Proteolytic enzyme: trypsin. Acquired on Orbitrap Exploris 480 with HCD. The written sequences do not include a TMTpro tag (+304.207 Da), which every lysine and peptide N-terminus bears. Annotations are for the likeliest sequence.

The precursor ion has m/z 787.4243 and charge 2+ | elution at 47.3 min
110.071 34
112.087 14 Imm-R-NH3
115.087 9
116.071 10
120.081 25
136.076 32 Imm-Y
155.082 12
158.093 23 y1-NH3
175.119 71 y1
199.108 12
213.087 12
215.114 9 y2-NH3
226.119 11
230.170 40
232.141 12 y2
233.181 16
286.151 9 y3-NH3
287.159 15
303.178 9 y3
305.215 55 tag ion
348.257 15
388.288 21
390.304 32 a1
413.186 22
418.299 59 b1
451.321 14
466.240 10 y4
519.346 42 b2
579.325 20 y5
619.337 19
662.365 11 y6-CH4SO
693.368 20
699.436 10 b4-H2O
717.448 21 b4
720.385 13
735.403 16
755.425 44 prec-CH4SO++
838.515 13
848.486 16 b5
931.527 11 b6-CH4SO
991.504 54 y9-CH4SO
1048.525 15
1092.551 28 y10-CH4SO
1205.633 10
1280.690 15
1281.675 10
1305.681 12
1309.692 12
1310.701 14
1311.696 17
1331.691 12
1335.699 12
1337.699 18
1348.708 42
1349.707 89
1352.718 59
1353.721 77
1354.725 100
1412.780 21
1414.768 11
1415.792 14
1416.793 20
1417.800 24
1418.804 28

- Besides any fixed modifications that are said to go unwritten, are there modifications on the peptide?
  Yes - oxidation on M6.

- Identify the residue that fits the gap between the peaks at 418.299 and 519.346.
  The two peaks differ by 101.047; this matches threonine (T), residue mass 101.048.

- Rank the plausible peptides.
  {"LTPTMM[Oxidation]LYAGR": "95%"}

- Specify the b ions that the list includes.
  b1, b2, b4 and b5.

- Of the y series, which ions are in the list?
  y1, y2, y3, y4 and y5.

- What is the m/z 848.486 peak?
  The ion b5 accounts for m/z 848.486: the first 5 residues (LTPTM), charge 1+.